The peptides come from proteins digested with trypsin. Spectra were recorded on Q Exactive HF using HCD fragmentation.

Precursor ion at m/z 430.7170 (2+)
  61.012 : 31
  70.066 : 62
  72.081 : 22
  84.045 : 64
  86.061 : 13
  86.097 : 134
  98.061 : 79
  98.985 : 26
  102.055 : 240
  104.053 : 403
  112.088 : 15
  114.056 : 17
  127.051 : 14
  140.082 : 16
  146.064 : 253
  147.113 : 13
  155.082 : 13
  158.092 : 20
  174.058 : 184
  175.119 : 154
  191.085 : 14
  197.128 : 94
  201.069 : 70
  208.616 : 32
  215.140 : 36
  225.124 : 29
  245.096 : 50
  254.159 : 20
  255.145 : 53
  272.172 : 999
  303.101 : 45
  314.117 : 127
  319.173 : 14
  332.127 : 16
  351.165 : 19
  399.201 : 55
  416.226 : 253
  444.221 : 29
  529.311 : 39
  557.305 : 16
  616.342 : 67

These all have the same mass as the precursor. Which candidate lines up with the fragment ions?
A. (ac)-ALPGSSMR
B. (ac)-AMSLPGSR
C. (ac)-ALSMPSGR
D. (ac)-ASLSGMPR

Option B, (ac)-AMSLPGSR. b and y ions matched in the spectrum: 2 for A, 9 for B, 5 for C and 3 for D.

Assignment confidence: 99%
Matched peaks:
imm. P	70.066
a1+	86.061
imm. L/I	86.097
imm. M	104.053
imm. R-NH3	112.088
b1+	114.056
y1-NH3+	158.092
y1+	175.119
y4++	208.616
b2+	245.096
b3-H2O+	314.117
y3+	319.173
b3+	332.127
y4-NH3+	399.201
y4+	416.226
y5+	529.311
y6+	616.342